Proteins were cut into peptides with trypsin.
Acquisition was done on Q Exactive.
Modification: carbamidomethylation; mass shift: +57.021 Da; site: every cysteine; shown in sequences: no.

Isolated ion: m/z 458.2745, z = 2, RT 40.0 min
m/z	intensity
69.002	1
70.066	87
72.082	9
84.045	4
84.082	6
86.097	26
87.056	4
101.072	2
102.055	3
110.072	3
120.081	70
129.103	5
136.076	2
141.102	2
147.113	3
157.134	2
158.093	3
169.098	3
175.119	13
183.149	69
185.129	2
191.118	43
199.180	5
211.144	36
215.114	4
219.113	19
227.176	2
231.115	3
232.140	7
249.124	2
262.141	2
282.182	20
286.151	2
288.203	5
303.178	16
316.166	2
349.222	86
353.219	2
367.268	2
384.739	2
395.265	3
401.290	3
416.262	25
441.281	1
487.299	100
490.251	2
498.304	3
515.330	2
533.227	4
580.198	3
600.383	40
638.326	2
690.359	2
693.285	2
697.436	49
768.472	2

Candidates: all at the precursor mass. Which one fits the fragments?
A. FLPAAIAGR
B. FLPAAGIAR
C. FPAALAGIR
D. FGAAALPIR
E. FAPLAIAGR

The answer is E.

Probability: 0.99
Ion assignments: 70.066 immonium P; 86.097 immonium L/I; 120.081 immonium F; 141.102 int AP-CO; 157.134 int LA-CO; 158.093 y1-NH3; 169.098 int AP; 175.119 y1; 183.149 int PL-CO; 185.129 int LA; 191.118 a2; 211.144 int PL; 215.114 y2-NH3; 219.113 b2; 232.140 y2; 282.182 int APL; 286.151 y3-NH3; 303.178 y3; 316.166 b3; 349.222 y7++; 353.219 int APLA; 384.739 y8++; 395.265 int PLAI; 416.262 y4; 487.299 y5; 600.383 y6; 697.436 y7; 768.472 y8